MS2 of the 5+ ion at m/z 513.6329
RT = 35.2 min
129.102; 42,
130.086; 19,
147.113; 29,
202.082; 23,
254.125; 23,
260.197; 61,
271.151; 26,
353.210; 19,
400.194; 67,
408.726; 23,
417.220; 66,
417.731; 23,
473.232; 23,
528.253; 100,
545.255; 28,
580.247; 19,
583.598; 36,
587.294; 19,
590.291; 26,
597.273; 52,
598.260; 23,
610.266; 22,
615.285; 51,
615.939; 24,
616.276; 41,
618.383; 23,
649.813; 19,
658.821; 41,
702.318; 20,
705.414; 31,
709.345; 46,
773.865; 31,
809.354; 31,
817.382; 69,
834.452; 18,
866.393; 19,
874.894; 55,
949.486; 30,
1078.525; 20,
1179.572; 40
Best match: NREQSSNDSETHTEDESTKELK
Probability: 99%
Mods: none
Formula: C100H162N32O47
Calculated mass: 2563.1270 Da
Precursor mass error: +0.4 ppm
Backbone bonds with an ion: 18 of 21
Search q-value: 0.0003
Protein match: Condensin complex subunit 2 (BRN1, P38170)
Location: 670-691
Species: Saccharomyces cerevisiae
Order not fixed by the main ion series: N1-R2, T18-E20
Labelled peaks:
129.102 y_1-H2O
130.086 y_1-NH3
147.113 y_1
202.082 internal-SN
254.125 b_2-NH3
260.197 y_2
271.151 b_2
353.210 y_6^2+
400.194 b_3
408.726 y_7-H2O^2+
417.731 y_7^2+
473.232 y_12^3+
528.253 b_4
545.255 y_14^3+
583.598 y_15^3+
590.291 y_10^2+
597.273 b_5-H2O
598.260 b_5-NH3
615.285 b_5
618.383 y_5
649.813 y_11-H2O^2+
658.821 y_11^2+
702.318 b_6
705.414 y_6
709.345 y_12^2+
773.865 y_13^2+
817.382 y_14^2+
834.452 y_7
874.894 y_15^2+
949.486 y_8
1078.525 y_9
1179.572 y_10

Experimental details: The sample under study is from Saccharomyces cerevisiae. The sample: material: recombinant full-length Sgo1 with condensin holo-complex; treatment: BS3 crosslinking; extract: gel band, GluC then trypsin digest. enzyme=trypsin. The mass spectrometer was Orbitrap Fusion Lumos.